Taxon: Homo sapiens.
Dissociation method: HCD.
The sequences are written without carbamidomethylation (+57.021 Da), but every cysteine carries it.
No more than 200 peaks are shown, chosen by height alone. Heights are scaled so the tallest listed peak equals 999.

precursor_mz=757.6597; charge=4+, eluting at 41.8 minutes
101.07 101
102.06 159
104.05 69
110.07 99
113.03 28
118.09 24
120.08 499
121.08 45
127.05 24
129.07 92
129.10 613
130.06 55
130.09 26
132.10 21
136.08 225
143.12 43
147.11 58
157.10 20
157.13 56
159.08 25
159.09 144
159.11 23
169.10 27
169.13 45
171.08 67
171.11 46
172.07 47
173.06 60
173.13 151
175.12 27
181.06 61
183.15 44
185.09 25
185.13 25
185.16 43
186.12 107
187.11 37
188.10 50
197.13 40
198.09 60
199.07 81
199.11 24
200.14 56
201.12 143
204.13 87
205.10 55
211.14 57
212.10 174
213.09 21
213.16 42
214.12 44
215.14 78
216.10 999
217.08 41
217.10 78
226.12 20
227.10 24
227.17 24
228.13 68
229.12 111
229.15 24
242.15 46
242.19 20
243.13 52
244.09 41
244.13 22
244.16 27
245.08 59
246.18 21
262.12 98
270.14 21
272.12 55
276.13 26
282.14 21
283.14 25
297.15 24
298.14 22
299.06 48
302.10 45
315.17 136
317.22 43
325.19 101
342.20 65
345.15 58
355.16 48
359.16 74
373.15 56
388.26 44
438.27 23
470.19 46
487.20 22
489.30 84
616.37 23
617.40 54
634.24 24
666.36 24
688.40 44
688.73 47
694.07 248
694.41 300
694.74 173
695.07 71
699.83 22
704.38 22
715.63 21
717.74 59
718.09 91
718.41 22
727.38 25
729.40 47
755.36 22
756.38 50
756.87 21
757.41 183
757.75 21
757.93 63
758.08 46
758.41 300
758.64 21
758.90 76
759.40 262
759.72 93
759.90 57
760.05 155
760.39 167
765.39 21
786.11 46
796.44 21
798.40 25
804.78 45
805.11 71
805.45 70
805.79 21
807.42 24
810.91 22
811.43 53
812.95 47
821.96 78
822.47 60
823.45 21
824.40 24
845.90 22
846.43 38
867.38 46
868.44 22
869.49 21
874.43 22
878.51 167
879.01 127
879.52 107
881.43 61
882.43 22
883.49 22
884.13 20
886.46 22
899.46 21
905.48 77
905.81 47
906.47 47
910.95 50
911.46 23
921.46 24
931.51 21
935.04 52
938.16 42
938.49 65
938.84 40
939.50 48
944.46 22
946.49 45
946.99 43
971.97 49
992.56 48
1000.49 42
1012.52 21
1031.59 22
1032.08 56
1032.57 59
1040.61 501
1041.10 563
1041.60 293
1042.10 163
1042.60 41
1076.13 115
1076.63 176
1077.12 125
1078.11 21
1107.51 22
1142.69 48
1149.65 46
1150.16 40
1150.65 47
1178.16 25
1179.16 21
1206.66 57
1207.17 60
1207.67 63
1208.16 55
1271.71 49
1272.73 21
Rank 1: TNVGDEGGFAPNILENKEGLELLKTAIGK
Posterior probability: 99%
Formula: C133H219N35O45
Calculated mass: 3026.5924 Da
Error: +5.7 ppm
Explained intensity: 62%
Measured neutral mass: 3026.610 Da
Order taken from the database: T1-N2, G4-E6, P11-N12, E15-E18, L20-L22
Annotation:
102.06: immonium E
120.08: immonium F
121.08: immonium F M+1
129.10: y1-H2O+
130.09: y1-NH3+
143.12: GL-CO internal
147.11: y1+
157.10: VG internal
157.13: AI-CO internal
159.11: y3++
169.10: AP internal
171.11: GL internal
173.06: GD internal
185.13: AI internal
186.12: y2-H2O+
187.11: y2-NH3+
188.10: a2+
198.09: b2-H2O+
199.07: b2-NH3+
200.14: NI-CO internal
204.13: y2+
205.10: GF internal
212.10: PN internal
214.12: NV internal
215.14: LE-CO internal
216.10: b2+
217.08: DE-CO internal
217.10: b2+ M+1
227.17: IL internal
228.13: NI internal
242.15: AIG internal
242.19: LK internal
243.13: LE internal
244.09: EN internal
244.16: y7+++
245.08: DE internal
262.12: GGF internal
272.12: VGD internal
276.13: GFA internal
283.14: APN internal
297.15: b3-H2O+
298.14: b3-NH3+
302.10: GDE internal
315.17: b3+
317.22: y3+
325.19: PNI internal
355.16: b4-NH3+
388.26: y4+
438.27: PNIL internal
470.19: b5-NH3+
489.30: y5+
617.40: y6+
694.07: y19+++
694.41: y19+++ M+1
694.74: y19+++ M+2
695.07: y19+++ M+3
717.74: y20+++
804.78: y23+++
805.11: y23+++ M+1
805.45: y23+++ M+2
805.79: y23+++ M+3
812.95: y15-H2O++
821.96: y15++
822.47: y15++ M+1
869.49: y16-H2O++
878.51: y16++
879.01: y16++ M+1
879.52: y16++ M+2
935.04: y17++
938.16: y27+++
938.49: y27+++ M+1
971.97: b19++
1031.59: y19-H2O++
1032.08: y19-NH3++
1032.57: y19-NH3++ M+1
1040.61: y19++
1041.10: y19++ M+1
1041.60: y19++ M+2
1042.10: y19++ M+3
1076.13: y20++
1076.63: y20++ M+1
1077.12: y20++ M+2
1142.69: y11+
1149.65: y21++
1150.16: y21++ M+1
1150.65: y21++ M+2
1178.16: y22++
1206.66: y23++
1207.17: y23++ M+1
1207.67: y23++ M+2